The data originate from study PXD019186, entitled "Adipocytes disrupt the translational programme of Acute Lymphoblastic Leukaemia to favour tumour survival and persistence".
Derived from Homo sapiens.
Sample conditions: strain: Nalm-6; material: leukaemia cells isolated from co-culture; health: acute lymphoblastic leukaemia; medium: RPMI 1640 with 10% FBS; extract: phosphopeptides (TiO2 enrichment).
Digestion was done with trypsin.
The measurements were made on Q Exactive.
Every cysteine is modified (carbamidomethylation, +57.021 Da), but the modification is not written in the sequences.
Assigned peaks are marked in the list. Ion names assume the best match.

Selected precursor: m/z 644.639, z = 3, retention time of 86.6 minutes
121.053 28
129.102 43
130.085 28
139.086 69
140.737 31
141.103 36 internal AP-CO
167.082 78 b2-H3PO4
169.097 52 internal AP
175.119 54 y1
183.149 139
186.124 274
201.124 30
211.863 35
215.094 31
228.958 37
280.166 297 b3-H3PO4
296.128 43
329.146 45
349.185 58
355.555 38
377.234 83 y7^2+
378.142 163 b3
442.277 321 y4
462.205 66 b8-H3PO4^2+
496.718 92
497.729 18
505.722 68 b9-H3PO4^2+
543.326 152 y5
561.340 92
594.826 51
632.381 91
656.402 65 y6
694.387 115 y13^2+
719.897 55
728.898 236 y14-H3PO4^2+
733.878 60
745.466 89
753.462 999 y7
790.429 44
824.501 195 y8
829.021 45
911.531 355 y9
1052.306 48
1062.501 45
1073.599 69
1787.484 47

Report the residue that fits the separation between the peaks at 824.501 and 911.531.
The gap is 87.030, which matches serine (S), residue mass 87.032.

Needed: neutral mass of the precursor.
Evaluating 3 × (m/z − 1.00728) gives 1930.895 Da.

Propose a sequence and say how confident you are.
S(+79.97)PIS(+79.97)PELHSAPLTPVAR
Confidence: confident, 99%
Not ruled out: none

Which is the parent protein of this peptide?
KAT8 regulatory NSL complex subunit 1 (KANSL1, Q7Z3B3), residues 991 to 1007.

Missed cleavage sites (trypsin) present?
Missed sites: 0.